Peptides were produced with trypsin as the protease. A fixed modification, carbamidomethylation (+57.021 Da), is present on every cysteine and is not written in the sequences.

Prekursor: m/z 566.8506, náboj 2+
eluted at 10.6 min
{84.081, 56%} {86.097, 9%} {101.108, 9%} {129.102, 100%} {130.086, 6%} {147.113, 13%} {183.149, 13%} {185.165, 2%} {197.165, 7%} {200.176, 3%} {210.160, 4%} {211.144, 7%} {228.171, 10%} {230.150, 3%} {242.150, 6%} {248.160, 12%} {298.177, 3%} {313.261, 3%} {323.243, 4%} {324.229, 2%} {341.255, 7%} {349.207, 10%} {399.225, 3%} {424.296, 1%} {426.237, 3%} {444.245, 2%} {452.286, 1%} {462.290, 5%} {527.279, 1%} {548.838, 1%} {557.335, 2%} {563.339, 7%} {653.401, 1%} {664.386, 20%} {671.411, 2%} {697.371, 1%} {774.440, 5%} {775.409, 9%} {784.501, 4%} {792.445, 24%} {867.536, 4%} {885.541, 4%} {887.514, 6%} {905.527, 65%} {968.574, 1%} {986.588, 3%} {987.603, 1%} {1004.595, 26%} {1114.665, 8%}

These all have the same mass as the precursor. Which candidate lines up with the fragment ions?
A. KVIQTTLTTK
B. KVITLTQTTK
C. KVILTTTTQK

A. Matched b and y ion counts: 15 for A, 11 for B and 7 for C.

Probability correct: 0.99
Fragment ions: {"Imm-K-NH3": 84.081, "Imm-L/I": 86.097, "a1": 101.108, "y1-H2O": 129.102, "y1-NH3": 130.086, "y1": 147.113, "a2": 200.176, "b2-H2O": 210.160, "b2-NH3": 211.144, "b2": 228.171, "y2-H2O": 230.150, "internal IQ": 242.150, "y2": 248.160, "a3": 313.261, "b3-H2O": 323.243, "b3-NH3": 324.229, "b3": 341.255, "y3": 349.207, "internal IQTT": 444.245, "b4-NH3": 452.286, "y4": 462.290, "y5": 563.339, "b6-H2O": 653.401, "y6": 664.386, "b6": 671.411, "y7-H2O": 774.440, "y7-NH3": 775.409, "b7": 784.501, "y7": 792.445, "b8-H2O": 867.536, "b8": 885.541, "y8-H2O": 887.514, "y8": 905.527, "b9-H2O": 968.574, "b9": 986.588, "y9": 1004.595}